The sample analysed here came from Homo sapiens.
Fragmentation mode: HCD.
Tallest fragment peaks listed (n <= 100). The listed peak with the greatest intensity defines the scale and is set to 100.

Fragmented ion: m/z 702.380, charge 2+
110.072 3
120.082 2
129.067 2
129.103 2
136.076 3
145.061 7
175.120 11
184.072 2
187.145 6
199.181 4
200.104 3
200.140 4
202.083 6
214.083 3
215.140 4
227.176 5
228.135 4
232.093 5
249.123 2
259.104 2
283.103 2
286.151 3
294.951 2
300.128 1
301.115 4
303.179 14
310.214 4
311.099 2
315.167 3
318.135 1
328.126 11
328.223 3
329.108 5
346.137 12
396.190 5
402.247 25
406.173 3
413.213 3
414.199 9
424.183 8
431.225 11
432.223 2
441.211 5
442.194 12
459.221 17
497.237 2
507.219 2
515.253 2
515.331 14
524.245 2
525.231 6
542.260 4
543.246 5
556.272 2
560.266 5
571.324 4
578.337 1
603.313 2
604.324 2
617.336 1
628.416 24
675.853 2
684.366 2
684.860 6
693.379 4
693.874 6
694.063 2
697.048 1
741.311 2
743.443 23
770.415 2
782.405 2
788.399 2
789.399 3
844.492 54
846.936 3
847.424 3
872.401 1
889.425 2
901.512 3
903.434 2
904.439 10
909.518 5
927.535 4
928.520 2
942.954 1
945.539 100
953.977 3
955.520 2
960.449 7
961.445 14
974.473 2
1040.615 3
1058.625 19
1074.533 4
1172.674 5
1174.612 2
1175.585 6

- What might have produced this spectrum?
  SGSNLTTDLIVQR
Posterior probability: 99%
Runners-up: none close

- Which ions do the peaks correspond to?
  175.120 [y1] | 303.179 [y2] | 402.247 [y3] | 515.331 [y4] | 628.416 [y5] | 743.443 [y6] | 844.492 [y7] | 945.539 [y8] | 1058.625 [y9] | 1172.674 [y10] | 145.061 [b2] | 232.093 [b3] | 346.137 [b4] | 459.221 [b5] | 560.266 [b6] | 889.425 [b9] | 286.151 [y2-NH3] | 927.535 [y8-H2O] | 928.520 [y8-NH3] | 1040.615 [y9-H2O] | 214.083 [b3-H2O] | 328.126 [b4-H2O] | 329.108 [b4-NH3] | 441.211 [b5-H2O] | 442.194 [b5-NH3] | 542.260 [b6-H2O] | 543.246 [b6-NH3] | 872.401 [b9-NH3] | 431.225 [a5] | 693.379 [parent-H2O++] | 184.072 [int(SN-H2O)] | 187.145 [int(LT-CO)] | 199.181 [int(LI-CO)] | 200.140 [int(NL-CO)] | 202.083 [int(SN)] | 215.140 [int(LT)] | 227.176 [int(LI)] | 228.135 [int(NL)] | 259.104 [int(GSN)] | 315.167 [int(SNL)] | 693.874 [parent-H2O++ isotope]

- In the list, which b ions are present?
  b2, b3, b4, b5, b6 and b9.

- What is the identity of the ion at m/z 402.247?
  m/z 402.247: y3, the last 3 residues (VQR), charge 1+.